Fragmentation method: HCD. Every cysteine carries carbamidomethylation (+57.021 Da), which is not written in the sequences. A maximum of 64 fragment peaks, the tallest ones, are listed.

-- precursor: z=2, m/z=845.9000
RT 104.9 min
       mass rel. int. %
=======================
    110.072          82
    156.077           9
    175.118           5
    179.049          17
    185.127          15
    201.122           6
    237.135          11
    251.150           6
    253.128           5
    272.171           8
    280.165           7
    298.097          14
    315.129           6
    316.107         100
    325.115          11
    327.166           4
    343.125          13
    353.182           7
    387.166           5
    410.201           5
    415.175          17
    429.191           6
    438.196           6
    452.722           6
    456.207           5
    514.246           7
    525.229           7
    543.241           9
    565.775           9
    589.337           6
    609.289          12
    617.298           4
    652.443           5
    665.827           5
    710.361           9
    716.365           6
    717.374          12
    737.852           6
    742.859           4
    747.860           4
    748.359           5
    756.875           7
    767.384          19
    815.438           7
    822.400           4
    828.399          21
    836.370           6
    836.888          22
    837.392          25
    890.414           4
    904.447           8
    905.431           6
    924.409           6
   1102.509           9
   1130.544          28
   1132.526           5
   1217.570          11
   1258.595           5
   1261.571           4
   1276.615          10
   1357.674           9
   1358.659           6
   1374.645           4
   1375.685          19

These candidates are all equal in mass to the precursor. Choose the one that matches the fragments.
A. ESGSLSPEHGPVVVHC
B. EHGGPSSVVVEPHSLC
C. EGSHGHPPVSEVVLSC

A = ESGSLSPEHGPVVVHC. Matching b and y ions: 18 for A, 2 for B and 2 for C.

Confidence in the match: 0.99
Peak assignments:
mz,ion
110.072,Imm-H
179.049,y_1+
201.122,int. SL
237.135,int. VH
298.097,y_2-H2O+
316.107,y_2+
343.125,b_4-H2O+
415.175,y_3+
452.722,y_8++
456.207,b_5-H2O+
514.246,y_4+
543.241,b_6-H2O+
565.775,y_10++
609.289,y_11++
665.827,y_12++
710.361,y_6+
737.852,y_14++
747.860,b_15-H2O++
748.359,b_15-H2O++ isotope
756.875,b_15++
767.384,y_7+
836.888,prec-H2O++
837.392,prec-NH3++
904.447,y_8+
924.409,b_9+
1130.544,y_10+
1217.570,y_11+
1258.595,b_13-H2O+
1276.615,b_13+
1357.674,b_14-H2O+
1375.685,b_14+